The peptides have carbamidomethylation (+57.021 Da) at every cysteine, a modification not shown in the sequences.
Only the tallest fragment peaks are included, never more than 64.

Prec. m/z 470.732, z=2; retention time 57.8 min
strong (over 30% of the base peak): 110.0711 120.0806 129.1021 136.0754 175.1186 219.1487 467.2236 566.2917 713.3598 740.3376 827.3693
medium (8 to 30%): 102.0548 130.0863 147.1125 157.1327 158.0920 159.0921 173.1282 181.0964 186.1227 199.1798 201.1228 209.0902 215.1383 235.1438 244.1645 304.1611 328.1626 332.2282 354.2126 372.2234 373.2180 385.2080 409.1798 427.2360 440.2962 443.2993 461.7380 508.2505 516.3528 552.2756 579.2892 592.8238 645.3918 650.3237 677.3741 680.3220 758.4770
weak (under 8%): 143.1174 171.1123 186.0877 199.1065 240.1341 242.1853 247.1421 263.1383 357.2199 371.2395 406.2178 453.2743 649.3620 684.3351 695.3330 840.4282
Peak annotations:
175.1186,y1
304.1611,y2
552.2756,y4
740.3376,y6
827.3693,y7
201.1228,b2
158.0920,y1-NH3
240.1341,b3-H2O
173.1282,a2
102.0548,immonium E
120.0806,immonium F
Possible identities:
- ISGMFTER (secure, 99%)
Formula: C40H65N11O13S | Theoretical neutral mass: 939.4484 Da | Cleavages seen: 5 of 7 | Order not shown by the fragments: G3-M4, F5-T6
Further peaks fit a co-eluting peptide: HAEAVAALEAIGKK [z=3] - y1 147.1125, y3 332.2282, b4 409.1798, b5 508.2505, y5 516.3528, b6 579.2892, y6 645.3918, b7 650.3237, y7 758.4770

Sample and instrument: Digestion was done with trypsin. These are HCD spectra acquired on Orbitrap Exploris 480.